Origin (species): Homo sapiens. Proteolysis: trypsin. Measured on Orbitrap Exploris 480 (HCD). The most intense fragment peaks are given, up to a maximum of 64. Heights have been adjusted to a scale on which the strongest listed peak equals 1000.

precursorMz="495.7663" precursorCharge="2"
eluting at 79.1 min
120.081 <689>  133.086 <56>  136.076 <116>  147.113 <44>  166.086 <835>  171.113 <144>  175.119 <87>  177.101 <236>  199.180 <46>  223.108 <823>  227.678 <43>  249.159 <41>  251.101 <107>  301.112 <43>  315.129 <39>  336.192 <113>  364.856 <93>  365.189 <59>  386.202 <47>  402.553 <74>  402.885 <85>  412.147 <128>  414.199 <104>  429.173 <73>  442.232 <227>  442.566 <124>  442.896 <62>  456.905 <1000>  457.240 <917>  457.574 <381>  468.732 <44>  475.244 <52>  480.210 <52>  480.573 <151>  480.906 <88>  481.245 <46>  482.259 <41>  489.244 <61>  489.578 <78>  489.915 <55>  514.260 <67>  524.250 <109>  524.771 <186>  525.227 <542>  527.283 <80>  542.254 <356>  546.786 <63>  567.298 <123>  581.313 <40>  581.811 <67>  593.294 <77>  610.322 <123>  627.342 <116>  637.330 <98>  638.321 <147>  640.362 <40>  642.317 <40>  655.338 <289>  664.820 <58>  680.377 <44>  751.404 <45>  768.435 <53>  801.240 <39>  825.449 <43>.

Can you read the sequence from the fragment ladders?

The precursor ion at m/z 495.7663 carries charge 2+, so its neutral mass is 989.518 Da.

Beginning at water plus a proton (19.018), read the y ions from the C-terminus:
y1 166.086: +147.068 = F
y2 223.108: +57.022 = G
y3 336.192: +113.084 = L/I
The last y ion falls 654.33 short of MH+, which corresponds to unidentified residues

Start at 1.007 (a proton) and follow the b series from the N-terminus:
b(n) 315.129: +314.122 = perhaps Q + W (order unknown)
b(n) 429.173: +114.044 = N
b(n) 542.254: +113.081 = L/I
b(n) 655.338: +113.084 = L/I
b(n) 768.435: +113.097 = L/I
b(n) 825.449: +57.014 = G
Step from the last b ion to MH+ less water: 147.07 = F

From these steps alone: <314.122>NLLLGF. L stands for leucine or isoleucine, which have the same mass.

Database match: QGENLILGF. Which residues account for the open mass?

314.122: QGE, 314.123 by calculation
The whole peptide comes to 989.518 Da, against 989.518 measured.

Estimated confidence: almost certain, 99%
Peak identities: immonium F at 120.081, y1 at 166.086, int LG at 171.113, y2 at 223.108, int GEN at 301.112, b3 at 315.129, y3 at 336.192, b4-NH3 at 412.147, int GENL at 414.199, b4 at 429.173, a5 at 514.260, b5-H2O at 524.250, b5-NH3 at 525.227, b5 at 542.254, a6 at 627.342, b6-H2O at 637.330, b6-NH3 at 638.321, b6 at 655.338, b7-NH3 at 751.404, b7 at 768.435, b8 at 825.449